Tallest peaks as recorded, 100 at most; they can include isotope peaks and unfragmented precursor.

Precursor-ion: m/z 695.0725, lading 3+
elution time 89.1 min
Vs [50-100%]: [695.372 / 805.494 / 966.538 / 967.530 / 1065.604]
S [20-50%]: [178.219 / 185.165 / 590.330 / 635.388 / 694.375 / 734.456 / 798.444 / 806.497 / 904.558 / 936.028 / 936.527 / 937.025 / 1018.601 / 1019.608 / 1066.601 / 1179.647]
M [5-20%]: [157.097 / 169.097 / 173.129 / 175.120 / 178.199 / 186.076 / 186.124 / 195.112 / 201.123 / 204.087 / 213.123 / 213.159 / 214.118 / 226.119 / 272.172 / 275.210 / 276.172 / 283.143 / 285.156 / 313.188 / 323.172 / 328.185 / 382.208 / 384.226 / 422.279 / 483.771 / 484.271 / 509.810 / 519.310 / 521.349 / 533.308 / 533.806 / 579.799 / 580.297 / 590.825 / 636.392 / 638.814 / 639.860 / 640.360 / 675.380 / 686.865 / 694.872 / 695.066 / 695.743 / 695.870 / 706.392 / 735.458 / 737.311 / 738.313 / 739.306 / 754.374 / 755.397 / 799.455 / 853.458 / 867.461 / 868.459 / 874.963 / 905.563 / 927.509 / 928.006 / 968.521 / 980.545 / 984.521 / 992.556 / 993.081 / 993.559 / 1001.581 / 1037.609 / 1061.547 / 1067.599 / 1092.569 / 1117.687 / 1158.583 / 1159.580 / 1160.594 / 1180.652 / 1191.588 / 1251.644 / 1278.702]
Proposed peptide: VLDAVRGSPAVNVAVNVFKK (firm)
Mods: none | Calculated monoisotopic mass: 2082.1950 Da | Matched intensity: 62%
Peak identities: PA internal at 169.097, a2 at 185.165, VN-CO internal at 186.124, b2 at 213.159, VN internal at 214.118, y2 at 275.210, FK internal at 276.172, AVN internal at 285.156, VNV internal at 313.188, b3 at 328.185, PAVN internal at 382.208, AVNV internal at 384.226, y3 at 422.279, b10^2 at 483.771, b10^2 iso1 at 484.271, y9^2 at 509.810, y4 at 521.349, b11^2 at 533.308, b11^2 iso1 at 533.806, b12^2 at 590.330, y5 at 635.388, y5 iso1 at 636.392, b13^2 at 639.860, b13^2 iso1 at 640.360, b14^2 at 675.380, y6 at 734.456, y6 iso1 at 735.458, b8 at 798.444, b8 iso1 at 799.455, y7 at 805.494, y7 iso1 at 806.497, y8 at 904.558, y8 iso1 at 905.563, y18-NH3^2 at 927.509, y18-NH3^2 iso1 at 928.006, y18^2 at 936.028, y18^2 iso1 at 936.527, y18^2 iso2 at 937.025, b10 at 966.538, y19^2 at 992.556, y9-NH3 at 1001.581, y9 at 1018.601, y9 iso1 at 1019.608, a11 at 1037.609, b11 at 1065.604, b11 iso1 at 1066.601, b11 iso2 at 1067.599, y10 at 1117.687, b12 at 1179.647, b12 iso1 at 1180.652, b13 at 1278.702

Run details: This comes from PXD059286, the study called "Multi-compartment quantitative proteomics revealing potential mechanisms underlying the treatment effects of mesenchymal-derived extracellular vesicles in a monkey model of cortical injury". Organism(s): Macaca mulatta. Protease: trypsin. These are HCD spectra acquired on Orbitrap Fusion Lumos.